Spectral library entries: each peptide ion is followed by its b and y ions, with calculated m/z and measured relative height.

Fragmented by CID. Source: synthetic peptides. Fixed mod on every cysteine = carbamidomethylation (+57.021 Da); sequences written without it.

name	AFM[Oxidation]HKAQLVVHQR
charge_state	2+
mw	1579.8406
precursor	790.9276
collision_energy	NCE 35
peak_mz	Int. [%]	ion
950.553	100	y8
440.236	34	y3
440.262	34	y7^2
539.305	33	y4
631.302	28	b5
1078.648	27	y9
879.516	27	y7
638.373	26	y5
681.875	21	y11^2
1141.619	20	b10
1042.550	17	b9
608.357	17	y10^2
751.457	16	y6
1215.707	16	y10
943.482	12	b8
1278.678	10	b11
830.398	9	b7
702.339	8	b6
503.207	7	b4
703.872	5	b12^2
303.178	5	y2
1406.736	4	b12
755.409	4	y12^2
366.148	3	b3
472.245	2	b8^2
521.779	1	b9^2

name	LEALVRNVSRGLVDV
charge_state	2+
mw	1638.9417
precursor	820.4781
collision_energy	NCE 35
peak_mz	Int. [%]	ion
761.939	100	b14^2
699.415	24	y13^2
598.349	9	b11^2
745.420	9	y7
704.425	7	b13^2
569.838	3	b10^2
958.532	2	y9
654.891	2	b12^2
682.425	2	b6
895.536	1	b8
314.171	1	b3
982.568	1	b9
663.896	1	y12^2
796.468	1	b7
844.489	1	y8
658.388	1	y6
607.354	1	y11^2
427.255	1	b4
243.134	1	b2
526.324	1	b5
1138.669	1	b10
557.820	1	y10^2
502.287	1	y5
1407.843	1	b13
1114.633	1	y10
332.182	1	y3
445.266	1	y4
1195.691	1	b11
1213.701	1	y11
1308.775	1	b12
448.272	1	b8^2
233.113	1	y2
373.214	1	y7^2
1326.785	1	y12

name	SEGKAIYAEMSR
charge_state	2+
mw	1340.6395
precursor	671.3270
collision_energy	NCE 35
peak_mz	Int. [%]	ion
940.456	100	y8
756.334	92	y6
563.290	79	y10^2
869.419	72	y7
586.320	31	b6
593.271	29	y5
473.235	23	b5
534.779	13	y9^2
393.191	12	y3
522.234	11	y4
749.383	10	b7
402.198	10	b4
1125.572	7	y10
949.463	6	b9
820.420	5	b8
627.811	3	y11^2
217.082	3	b2
262.151	2	y2
1080.503	2	b10
274.103	2	b3
1068.551	2	y9
1167.535	2	b11
470.731	1	y8^2
584.271	1	b11^2
375.195	1	b7^2
475.235	1	b9^2
410.714	1	b8^2
435.213	1	y7^2
293.663	1	b6^2
1254.615	1	y11

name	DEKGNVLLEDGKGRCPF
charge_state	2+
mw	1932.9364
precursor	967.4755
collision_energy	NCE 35
peak_mz	Int. [%]	ion
821.409	100	y7
909.962	85	y16^2
1113.542	48	b10
845.441	34	y15^2
1178.562	32	y10
1291.646	31	y11
936.436	30	y8
1065.478	29	y9
836.410	26	b15^2
636.292	23	y5
781.393	17	y14^2
869.473	12	b8
756.389	12	b7
756.394	12	b14^2
998.515	11	b9
1298.659	11	b12
884.936	9	b16^2
1561.779	8	y14
643.305	7	b6
1390.715	7	y12
579.271	6	y4
764.387	6	y6
1511.781	5	b14
423.170	4	y3
544.236	4	b5
752.882	3	y13^2
1504.758	3	y13
1170.564	2	b11
589.785	2	y10^2
430.193	2	b4
1355.680	2	b13
646.327	2	y11^2
1671.812	1	b15
533.243	1	y9^2
1689.874	1	y15

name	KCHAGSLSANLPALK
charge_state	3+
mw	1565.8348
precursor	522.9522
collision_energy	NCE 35
peak_mz	Int. [%]	ion
377.687	100	b7^2
655.414	97	y6
813.483	91	y8
428.287	73	y4
513.743	71	b10^2
570.285	64	b11^2
726.451	63	y7
421.203	58	b8^2
456.721	52	b9^2
363.729	43	y7^2
541.371	33	y5
719.877	26	y14^2
754.366	25	b7
710.872	24	b14^2
654.330	23	b13^2
407.245	19	y8^2
426.192	19	b3
641.282	16	b6
321.145	14	b6^2
463.787	11	y9^2
497.229	10	b4
554.250	9	b5
507.303	9	y10^2
571.332	9	y12^2
260.197	8	y2
639.862	8	y13^2
841.398	6	b8
277.629	6	b5^2
331.234	5	y3
926.567	4	y9
618.811	4	b12^2
328.211	3	y6^2
249.118	3	b4^2
912.436	2	b9
271.189	2	y5^2
289.133	2	b2
1070.620	1	y11
213.600	1	b3^2
1139.563	1	b11
1141.658	1	y12
1013.599	1	y10
1026.479	1	b10
147.113	1	y1
166.121	1	y3^2
1236.615	1	b12

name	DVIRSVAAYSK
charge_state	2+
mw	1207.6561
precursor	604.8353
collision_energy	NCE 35
peak_mz	Int. [%]	ion
975.526	100	b9
547.322	96	y10^2
812.462	92	b8
1062.558	63	b10
741.425	32	b7
234.145	28	y2
397.208	26	y3
670.388	16	b6
468.245	16	y4
539.282	14	y5
725.383	12	y7
497.788	12	y9^2
531.783	8	b10^2
484.288	5	b4
994.568	5	y9
881.484	4	y8
571.320	3	b5
638.351	3	y6
215.103	2	b2
441.246	2	y8^2
371.216	2	b7^2
488.267	1	b9^2
328.187	1	b3
363.195	1	y7^2
270.145	1	y5^2
286.164	1	b5^2

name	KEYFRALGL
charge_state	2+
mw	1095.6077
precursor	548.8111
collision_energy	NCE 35
peak_mz	Int. [%]	ion
968.520	100	y8
839.477	94	y7
454.753	35	b7^2
676.414	23	y6
483.264	10	b8^2
529.346	8	y5
908.499	6	b7
258.145	5	b2
421.208	5	b3
724.378	5	b5
189.123	4	y2
795.415	3	b6
568.277	2	b4
398.211	2	b6^2
362.692	2	b5^2
373.245	1	y4
965.520	1	b8
420.242	1	y7^2
302.207	1	y3
484.764	1	y8^2
265.176	1	y5^2
338.711	1	y6^2